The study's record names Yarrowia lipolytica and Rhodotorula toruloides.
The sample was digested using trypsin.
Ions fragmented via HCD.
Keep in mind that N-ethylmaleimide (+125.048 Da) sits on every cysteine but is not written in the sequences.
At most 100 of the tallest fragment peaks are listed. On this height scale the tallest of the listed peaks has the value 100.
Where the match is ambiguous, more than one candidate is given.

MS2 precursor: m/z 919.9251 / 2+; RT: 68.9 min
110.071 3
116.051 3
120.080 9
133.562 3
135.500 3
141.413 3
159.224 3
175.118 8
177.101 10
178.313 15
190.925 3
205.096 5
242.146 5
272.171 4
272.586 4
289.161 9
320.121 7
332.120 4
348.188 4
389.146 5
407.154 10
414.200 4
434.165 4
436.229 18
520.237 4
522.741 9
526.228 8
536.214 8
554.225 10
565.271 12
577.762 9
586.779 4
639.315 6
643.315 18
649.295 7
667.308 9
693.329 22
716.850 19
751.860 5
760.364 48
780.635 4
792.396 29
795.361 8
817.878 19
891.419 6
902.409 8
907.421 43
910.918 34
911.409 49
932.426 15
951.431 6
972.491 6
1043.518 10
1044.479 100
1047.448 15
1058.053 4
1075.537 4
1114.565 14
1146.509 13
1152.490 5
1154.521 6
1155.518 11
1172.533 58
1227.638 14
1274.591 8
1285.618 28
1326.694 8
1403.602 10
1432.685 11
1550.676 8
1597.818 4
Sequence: GFDSFLQHDVQEFNR 99%
Molecular formula: C82H115N23O26; Share of listed intensity explained: 83%; Cleavages seen: 14 of 14; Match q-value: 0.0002; Measured neutral mass: 1837.836 Da; Order taken from the database: none
Peak identities: 175.118 y(1), 289.161 y(2), 436.229 y(3), 565.271 y(4), 693.329 y(5), 792.396 y(6), 907.421 y(7), 1044.479 y(8), 522.741 y(8)^2, 1172.533 y(9), 586.779 y(9)^2, 1285.618 y(10), 643.315 y(10)^2, 1432.685 y(11), 716.850 y(11)^2, 760.364 y(12)^2, 817.878 y(13)^2, 891.419 y(14)^2, 205.096 b(2), 320.121 b(3), 407.154 b(4), 554.225 b(5), 667.308 b(6), 795.361 b(7), 932.426 b(8), 1047.448 b(9), 1146.509 b(10), 1274.591 b(11), 1403.602 b(12), 1550.676 b(13), 1154.521 y(9)-18, 1155.518 y(9)-17, 577.762 y(9)-18^2, 751.860 y(12)-17^2, 389.146 b(4)-18, 536.214 b(5)-18, 649.295 b(6)-18, 177.101 a(2), 526.228 a(5), 910.918 p-18^2, 911.409 p-17^2, 242.146 internal LQ, 348.188 internal SFL, 110.071 immonium H, 120.080 immonium F